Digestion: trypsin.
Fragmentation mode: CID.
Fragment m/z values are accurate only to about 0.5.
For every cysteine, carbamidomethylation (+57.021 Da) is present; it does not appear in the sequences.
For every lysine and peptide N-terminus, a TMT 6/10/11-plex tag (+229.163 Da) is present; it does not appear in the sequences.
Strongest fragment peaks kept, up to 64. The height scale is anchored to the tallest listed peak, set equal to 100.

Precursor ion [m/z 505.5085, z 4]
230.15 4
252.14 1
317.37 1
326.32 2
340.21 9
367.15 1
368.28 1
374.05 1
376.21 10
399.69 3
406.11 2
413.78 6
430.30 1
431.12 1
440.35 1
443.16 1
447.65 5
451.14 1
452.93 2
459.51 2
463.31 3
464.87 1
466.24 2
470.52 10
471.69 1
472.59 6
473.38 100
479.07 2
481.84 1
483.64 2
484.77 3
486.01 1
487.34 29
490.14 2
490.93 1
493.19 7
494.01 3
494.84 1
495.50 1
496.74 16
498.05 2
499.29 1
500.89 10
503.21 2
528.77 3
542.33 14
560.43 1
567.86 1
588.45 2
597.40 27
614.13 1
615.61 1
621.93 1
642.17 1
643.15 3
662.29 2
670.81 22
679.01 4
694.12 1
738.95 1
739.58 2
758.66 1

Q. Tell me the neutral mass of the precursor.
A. It comes to 2018.005 Da, via (m/z − 1.00728) × 4.

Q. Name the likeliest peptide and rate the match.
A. SPQHFHRPGNEPSSGR (0.99)

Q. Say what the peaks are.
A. 340.21 b4++ | 500.89 precursor-H2O++++ | 528.77 y10++ | 597.40 y11++ | 670.81 y12++ | 679.01 b4

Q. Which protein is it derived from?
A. Isoform 2 of Actin-binding LIM protein 1 (Ablim1, Q8K4G5-2), residues 397 to 412; it is shared, with other genes numbering 2.

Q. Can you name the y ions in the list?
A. y10, y11 and y12.